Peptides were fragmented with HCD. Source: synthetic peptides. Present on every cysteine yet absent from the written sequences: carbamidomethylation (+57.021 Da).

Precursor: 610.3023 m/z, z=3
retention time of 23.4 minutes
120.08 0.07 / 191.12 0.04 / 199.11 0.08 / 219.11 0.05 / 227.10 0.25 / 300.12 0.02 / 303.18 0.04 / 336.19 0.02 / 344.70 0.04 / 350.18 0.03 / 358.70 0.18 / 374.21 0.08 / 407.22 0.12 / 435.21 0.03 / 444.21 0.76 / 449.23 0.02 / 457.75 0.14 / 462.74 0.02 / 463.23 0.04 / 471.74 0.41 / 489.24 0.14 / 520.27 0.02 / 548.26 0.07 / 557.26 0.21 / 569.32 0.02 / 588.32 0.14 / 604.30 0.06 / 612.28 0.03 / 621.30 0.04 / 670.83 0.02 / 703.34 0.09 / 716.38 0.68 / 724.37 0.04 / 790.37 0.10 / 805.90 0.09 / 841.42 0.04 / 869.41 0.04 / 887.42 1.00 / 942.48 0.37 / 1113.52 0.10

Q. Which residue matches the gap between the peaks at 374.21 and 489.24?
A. The residue matching the gap of 115.03 is aspartate (D), residue mass 115.03.

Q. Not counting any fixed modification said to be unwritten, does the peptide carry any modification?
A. No, none.

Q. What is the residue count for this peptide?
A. Length: 17 residues.

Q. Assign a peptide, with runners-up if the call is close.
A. FANRVQPEPSDVDGAAR (prob. 99%)

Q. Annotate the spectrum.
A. 120.08 [imm(F)], 191.12 [a2], 199.11 [PE-CO internal], 219.11 [b2], 227.10 [PE internal], 300.12 [PSD internal], 350.18 [b6-NH3^2], 358.70 [b6^2], 374.21 [y4], 407.22 [b7^2], 435.21 [y9-H2O^2], 444.21 [y9^2], 462.74 [b8-H2O^2], 463.23 [b8-NH3^2], 471.74 [b8^2], 489.24 [y5], 520.27 [b9^2], 548.26 [y11-H2O^2], 557.26 [y11^2], 604.30 [prec-H2O^3], 621.30 [b11^2], 670.83 [b12^2], 703.34 [y7], 716.38 [b6], 790.37 [y8], 805.90 [y15^2], 841.42 [y16^2], 869.41 [y9-H2O], 887.42 [y9], 942.48 [b8], 1113.52 [y11]

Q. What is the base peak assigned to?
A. The ion y9 accounts for m/z 887.42: the last 9 residues (PSDVDGAAR), charge 1+.